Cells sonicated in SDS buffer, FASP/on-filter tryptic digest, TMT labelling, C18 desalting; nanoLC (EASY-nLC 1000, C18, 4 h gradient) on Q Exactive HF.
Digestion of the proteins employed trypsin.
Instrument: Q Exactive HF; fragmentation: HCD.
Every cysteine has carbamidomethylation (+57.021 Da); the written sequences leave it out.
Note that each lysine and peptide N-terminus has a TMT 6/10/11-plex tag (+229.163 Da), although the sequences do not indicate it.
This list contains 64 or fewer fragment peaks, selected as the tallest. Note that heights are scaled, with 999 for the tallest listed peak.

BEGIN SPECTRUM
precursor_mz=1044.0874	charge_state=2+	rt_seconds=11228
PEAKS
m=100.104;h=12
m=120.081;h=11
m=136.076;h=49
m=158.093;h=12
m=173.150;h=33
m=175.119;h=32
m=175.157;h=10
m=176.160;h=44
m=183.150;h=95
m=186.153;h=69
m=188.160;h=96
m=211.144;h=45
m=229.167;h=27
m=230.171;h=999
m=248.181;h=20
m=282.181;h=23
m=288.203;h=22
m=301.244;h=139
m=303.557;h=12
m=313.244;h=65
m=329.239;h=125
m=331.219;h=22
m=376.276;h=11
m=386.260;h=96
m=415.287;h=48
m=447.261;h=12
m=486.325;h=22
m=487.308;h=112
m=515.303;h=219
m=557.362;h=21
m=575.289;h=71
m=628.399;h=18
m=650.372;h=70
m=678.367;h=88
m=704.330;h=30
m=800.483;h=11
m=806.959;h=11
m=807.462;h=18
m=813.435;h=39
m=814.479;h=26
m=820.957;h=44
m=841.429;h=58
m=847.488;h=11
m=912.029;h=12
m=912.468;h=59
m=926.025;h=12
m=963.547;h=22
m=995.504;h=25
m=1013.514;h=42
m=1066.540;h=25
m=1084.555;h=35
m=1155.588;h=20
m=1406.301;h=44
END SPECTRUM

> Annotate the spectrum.
120.081 is F immonium; 136.076 is Y immonium; 230.171 is tag ion; 282.181 is PIA internal; 301.244 is a_1; 329.239 is b_1; 386.260 is b_2; 447.261 is y_4; 486.325 is AGK internal; 487.308 is a_3; 515.303 is b_3; 557.362 is AAGK internal; 650.372 is a_4; 678.367 is b_4; 813.435 is a_5; 820.957 is b_12²⁺; 841.429 is b_5; 912.468 is b_6; 926.025 is b_14²⁺; 995.504 is b_7-H2O; 1013.514 is b_7; 1066.540 is b_8-H2O; 1084.555 is b_8; 1155.588 is b_9

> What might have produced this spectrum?
VGEYYATAAAGKPIAF (very high)

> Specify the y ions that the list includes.
y4.

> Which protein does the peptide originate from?
superoxide dismutase (SOD2A, R1F8C0), residues 260 to 275 (not unique: other genes encoding it, 1).

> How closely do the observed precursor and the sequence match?
The error is +4.7 ppm, given a calculated m/z of 1044.0825.